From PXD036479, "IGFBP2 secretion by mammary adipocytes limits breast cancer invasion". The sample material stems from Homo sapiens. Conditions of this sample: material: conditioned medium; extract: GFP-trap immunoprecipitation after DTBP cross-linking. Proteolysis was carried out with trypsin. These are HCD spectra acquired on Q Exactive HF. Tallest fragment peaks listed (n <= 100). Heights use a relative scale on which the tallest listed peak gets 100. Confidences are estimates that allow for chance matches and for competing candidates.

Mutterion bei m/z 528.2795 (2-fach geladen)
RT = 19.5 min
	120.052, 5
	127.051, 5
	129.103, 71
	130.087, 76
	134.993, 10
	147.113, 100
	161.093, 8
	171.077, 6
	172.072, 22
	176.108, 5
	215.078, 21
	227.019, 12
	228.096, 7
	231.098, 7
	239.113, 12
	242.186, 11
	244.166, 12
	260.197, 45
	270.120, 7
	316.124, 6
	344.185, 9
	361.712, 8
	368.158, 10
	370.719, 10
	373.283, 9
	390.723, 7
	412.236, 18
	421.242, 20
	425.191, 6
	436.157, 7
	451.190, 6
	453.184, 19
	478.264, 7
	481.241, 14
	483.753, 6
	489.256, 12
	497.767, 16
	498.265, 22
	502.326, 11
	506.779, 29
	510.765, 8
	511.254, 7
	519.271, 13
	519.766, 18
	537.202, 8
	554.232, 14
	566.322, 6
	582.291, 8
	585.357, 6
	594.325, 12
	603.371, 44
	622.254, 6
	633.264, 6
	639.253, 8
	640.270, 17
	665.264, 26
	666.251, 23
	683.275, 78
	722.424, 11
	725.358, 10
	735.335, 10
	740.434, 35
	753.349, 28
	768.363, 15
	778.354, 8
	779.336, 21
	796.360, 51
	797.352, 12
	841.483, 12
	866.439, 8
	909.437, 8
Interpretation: (carb)-GNTHTEILK
Certainty: good
Mods: carbamylation on the N-terminus; Chemical formula: C44H74N14O16; Mass error: +3.5 ppm; Protein match: Alpha-1-antiproteinase (SERPINA1, P34955); Order not fixed by the main ion series: none
Fragment ions:
* 147.11 = y(1)
* 260.20 = y(2)
* 373.28 = y(3)
* 502.33 = y(4)
* 603.37 = y(5)
* 740.43 = y(6)
* 370.72 = y(6)++
* 841.48 = y(7)
* 421.24 = y(7)++
* 478.26 = y(8)++
* 215.08 = b(2)
* 316.12 = b(3)
* 453.18 = b(4)
* 554.23 = b(5)
* 683.28 = b(6)
* 796.36 = b(7)
* 909.44 = b(8)
* 129.10 = y(1)-H2O
* 130.09 = y(1)-NH3
* 242.19 = y(2)-H2O
* 585.36 = y(5)-H2O
* 722.42 = y(6)-H2O
* 361.71 = y(6)-H2O++
* 412.24 = y(7)-H2O++
* 436.16 = b(4)-NH3
* 537.20 = b(5)-NH3
* 665.26 = b(6)-H2O
* 666.25 = b(6)-NH3
* 778.35 = b(7)-H2O
* 779.34 = b(7)-NH3
* 425.19 = a(4)
* 768.36 = a(7)
* 519.27 = precursor-H2O++
* 519.77 = precursor-NH3++
* 231.10 = internal-TE
* 239.11 = internal-TH
* 344.19 = internal-TEI
* 368.16 = internal-HTE
* 481.24 = internal-HTEI